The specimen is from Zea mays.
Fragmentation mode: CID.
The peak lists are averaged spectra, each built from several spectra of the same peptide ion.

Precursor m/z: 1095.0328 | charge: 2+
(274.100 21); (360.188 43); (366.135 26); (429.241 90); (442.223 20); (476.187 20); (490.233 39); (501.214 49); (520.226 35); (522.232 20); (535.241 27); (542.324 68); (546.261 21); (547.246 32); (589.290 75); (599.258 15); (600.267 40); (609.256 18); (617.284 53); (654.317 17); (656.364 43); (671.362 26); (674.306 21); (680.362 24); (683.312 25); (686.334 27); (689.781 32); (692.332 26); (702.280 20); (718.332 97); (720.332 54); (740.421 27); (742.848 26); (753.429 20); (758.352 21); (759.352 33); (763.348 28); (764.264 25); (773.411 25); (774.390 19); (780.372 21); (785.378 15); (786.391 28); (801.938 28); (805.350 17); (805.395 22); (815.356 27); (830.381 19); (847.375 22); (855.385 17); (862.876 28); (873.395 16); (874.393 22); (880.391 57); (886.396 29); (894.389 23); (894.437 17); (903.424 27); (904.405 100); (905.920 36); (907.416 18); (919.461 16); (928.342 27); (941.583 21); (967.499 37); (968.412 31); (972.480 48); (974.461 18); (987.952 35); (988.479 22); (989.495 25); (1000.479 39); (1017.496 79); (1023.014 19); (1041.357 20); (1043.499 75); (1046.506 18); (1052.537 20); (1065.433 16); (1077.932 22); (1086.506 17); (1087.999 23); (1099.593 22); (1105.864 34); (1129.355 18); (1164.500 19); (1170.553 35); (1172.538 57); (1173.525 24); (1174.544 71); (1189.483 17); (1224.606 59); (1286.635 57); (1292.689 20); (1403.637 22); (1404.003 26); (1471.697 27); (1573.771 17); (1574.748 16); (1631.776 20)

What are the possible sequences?
LADSMVTWIEAWDELNPAK
Estimated probability: 0.99

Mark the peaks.
int ADS: 274.100
y4: 429.241
y5: 542.324
a6: 589.290
b6: 617.284
y6: 671.362
b7: 718.332
y7: 786.391
b8-H2O: 886.396
b8: 904.405
y8: 972.480
a9: 989.495
b9: 1017.496
y9: 1043.499
precursor-NH3 2+: 1086.506
y10: 1172.538
y10 isotope: 1173.525
b12: 1403.637
y12: 1471.697

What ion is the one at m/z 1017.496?
Ion b9 is the peak at m/z 1017.496: the first 9 residues (LADSMVTWI), charge 1+.

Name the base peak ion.
m/z 904.405 represents b8, namely the first 8 residues (LADSMVTW), charge 1+.

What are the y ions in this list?
y4, y5, y6, y7, y8, y9, y10 and y12.